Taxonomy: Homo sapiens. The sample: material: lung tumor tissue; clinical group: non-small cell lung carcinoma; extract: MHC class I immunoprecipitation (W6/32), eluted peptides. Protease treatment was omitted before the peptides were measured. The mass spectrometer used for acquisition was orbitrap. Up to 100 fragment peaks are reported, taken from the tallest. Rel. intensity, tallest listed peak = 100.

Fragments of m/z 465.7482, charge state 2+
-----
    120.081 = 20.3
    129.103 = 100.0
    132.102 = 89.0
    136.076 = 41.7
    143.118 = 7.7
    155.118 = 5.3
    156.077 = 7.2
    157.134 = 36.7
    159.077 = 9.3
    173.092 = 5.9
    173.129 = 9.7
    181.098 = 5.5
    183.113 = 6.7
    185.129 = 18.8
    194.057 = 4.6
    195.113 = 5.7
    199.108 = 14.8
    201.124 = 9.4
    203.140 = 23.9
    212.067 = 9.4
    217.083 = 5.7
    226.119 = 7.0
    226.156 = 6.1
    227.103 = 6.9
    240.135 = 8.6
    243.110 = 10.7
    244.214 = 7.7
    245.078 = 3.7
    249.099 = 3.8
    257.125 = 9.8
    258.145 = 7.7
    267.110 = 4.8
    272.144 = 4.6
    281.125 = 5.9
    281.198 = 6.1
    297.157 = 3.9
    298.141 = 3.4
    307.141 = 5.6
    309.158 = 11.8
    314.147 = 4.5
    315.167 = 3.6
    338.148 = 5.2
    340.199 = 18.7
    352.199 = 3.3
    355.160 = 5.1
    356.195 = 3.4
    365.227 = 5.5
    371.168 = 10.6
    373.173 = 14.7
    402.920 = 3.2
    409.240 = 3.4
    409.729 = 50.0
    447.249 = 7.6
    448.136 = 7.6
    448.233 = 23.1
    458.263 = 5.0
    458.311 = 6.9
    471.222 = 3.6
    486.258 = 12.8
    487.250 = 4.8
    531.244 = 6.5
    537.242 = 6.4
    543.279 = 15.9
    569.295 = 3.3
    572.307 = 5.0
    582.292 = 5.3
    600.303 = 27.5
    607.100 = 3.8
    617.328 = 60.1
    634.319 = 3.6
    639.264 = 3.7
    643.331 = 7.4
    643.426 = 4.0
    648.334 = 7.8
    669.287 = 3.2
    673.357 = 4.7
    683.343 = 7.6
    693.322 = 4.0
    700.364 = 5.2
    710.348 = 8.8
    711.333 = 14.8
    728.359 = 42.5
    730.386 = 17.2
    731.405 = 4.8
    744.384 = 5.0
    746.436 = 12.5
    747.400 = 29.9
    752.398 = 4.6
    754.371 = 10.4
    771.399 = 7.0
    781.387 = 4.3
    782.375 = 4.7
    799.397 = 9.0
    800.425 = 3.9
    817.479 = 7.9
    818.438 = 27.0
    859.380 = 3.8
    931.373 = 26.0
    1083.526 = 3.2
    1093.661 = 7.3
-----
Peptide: KEDLGGQAL
Confidence: confident, 99%
Alternatives: -
Mods: none
Elemental formula: C39H67N11O15
Calculated monoisotopic mass: 929.4818 Da
Precursor mass error: +0.0 ppm
Share of listed intensity explained: 31%
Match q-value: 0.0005
Protein's organism: Homo sapiens
Measured neutral mass: 929.482 Da
Order taken from the database: K1-E2
Assignments:
132.102,y1
203.140,y2
673.357,y7
258.145,b2
373.173,b3
486.258,b4
543.279,b5
272.144,b5²⁺
600.303,b6
728.359,b7
799.397,b8
185.129,y2-H2O
240.135,b2-H2O
355.160,b3-H2O
582.292,b6-H2O
710.348,b7-H2O
711.333,b7-NH3
781.387,b8-H2O
782.375,b8-NH3
458.263,a4
572.307,a6
700.364,a7
771.399,a8
243.110,int GGQ
257.125,int GQA
314.147,int GGQA
356.195,int LGGQ